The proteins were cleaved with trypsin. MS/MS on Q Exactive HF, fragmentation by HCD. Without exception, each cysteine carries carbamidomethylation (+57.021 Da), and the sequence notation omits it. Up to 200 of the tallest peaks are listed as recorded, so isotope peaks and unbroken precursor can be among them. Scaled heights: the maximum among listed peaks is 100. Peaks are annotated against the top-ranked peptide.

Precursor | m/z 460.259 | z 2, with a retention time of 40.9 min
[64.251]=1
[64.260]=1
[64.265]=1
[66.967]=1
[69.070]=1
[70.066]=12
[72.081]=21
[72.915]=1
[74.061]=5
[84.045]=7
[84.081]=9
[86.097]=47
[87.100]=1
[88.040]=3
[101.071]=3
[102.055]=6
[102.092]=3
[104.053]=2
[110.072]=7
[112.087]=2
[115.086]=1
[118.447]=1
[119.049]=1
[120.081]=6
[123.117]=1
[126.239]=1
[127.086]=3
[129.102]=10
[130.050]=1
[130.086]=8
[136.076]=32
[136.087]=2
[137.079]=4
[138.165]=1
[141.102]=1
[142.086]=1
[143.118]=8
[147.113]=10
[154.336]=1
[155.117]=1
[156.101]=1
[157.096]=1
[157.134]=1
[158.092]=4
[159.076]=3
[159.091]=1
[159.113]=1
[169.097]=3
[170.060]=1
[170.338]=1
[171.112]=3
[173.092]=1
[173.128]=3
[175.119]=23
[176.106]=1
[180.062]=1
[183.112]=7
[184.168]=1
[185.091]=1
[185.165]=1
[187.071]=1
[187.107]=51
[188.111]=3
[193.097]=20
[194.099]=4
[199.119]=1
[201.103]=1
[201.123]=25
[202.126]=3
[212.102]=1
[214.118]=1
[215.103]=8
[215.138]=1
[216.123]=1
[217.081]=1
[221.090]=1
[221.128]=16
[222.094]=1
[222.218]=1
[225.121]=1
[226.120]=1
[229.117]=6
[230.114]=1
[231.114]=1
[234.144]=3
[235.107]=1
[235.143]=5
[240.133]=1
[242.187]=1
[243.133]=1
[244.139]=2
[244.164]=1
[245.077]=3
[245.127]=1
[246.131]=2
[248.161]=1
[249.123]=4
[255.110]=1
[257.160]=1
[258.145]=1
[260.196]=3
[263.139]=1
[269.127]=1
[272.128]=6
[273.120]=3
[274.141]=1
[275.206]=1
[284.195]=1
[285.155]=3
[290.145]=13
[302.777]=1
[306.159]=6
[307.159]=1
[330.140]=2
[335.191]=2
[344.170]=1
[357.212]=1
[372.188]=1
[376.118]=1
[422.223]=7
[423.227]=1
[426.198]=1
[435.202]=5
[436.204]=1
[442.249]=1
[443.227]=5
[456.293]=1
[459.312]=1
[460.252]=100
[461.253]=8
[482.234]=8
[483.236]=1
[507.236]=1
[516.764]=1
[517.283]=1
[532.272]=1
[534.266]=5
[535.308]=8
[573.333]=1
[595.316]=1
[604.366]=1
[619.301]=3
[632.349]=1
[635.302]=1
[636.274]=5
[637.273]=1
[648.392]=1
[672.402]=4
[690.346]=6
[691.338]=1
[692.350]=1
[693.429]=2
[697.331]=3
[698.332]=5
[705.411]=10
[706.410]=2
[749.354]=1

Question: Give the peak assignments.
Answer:
m/z 72.081: imm V
m/z 74.061: imm T
m/z 84.081: imm K-NH3
m/z 86.097: imm L/I
m/z 87.100: imm L/I M+1
m/z 88.040: a1
m/z 129.102: y1-H2O
m/z 130.086: y1-NH3
m/z 147.113: y1
m/z 187.107: a2
m/z 188.111: a2 M+1
m/z 215.103: b2
m/z 234.144: y2
m/z 272.128: b3
m/z 284.195: GIL internal
m/z 335.191: y3
m/z 422.223: y4
m/z 423.227: y4 M+1
m/z 535.308: y5
m/z 648.392: y6
m/z 705.411: y7
m/z 706.410: y7 M+1

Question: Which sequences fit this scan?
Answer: DVGILSTSK (confidence 0.99)

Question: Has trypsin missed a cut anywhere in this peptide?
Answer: Missed cleavages: none.

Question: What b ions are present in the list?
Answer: b2 and b3.